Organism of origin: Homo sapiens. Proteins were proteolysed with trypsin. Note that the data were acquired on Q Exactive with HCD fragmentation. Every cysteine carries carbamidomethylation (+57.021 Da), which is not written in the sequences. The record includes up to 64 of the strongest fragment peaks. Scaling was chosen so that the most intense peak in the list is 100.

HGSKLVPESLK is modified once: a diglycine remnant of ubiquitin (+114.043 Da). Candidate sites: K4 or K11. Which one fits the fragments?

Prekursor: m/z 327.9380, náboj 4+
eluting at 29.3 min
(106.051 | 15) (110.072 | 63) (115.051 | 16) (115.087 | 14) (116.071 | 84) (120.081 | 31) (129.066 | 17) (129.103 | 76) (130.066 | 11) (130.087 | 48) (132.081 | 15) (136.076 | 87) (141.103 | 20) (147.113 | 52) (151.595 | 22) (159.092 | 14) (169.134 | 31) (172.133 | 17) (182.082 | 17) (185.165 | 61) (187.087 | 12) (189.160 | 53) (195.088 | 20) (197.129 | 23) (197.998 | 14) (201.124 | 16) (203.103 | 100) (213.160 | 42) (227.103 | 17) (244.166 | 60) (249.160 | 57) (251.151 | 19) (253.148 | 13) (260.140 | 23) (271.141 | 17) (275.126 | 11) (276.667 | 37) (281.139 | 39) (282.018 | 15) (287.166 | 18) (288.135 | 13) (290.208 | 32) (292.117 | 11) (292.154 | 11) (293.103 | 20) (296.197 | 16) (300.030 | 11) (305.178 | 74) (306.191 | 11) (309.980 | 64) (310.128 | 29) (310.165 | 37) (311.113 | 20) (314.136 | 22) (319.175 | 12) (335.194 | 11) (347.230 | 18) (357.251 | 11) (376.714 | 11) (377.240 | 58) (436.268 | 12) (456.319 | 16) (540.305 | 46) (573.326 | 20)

Ion evidence (y1 at 147.113, y3 at 347.230 and y5 at 573.326) fits K4, not K11. The peptide is HGSK(gg)LVPESLK, with the modification on K4.

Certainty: 0.99
Peak assignments:
147.113: y1
347.230: y3
573.326: y5
287.166: y5(2+)
195.088: b2
319.175: b5(2+)
129.103: y1-18
130.087: y1-17
110.072: immonium H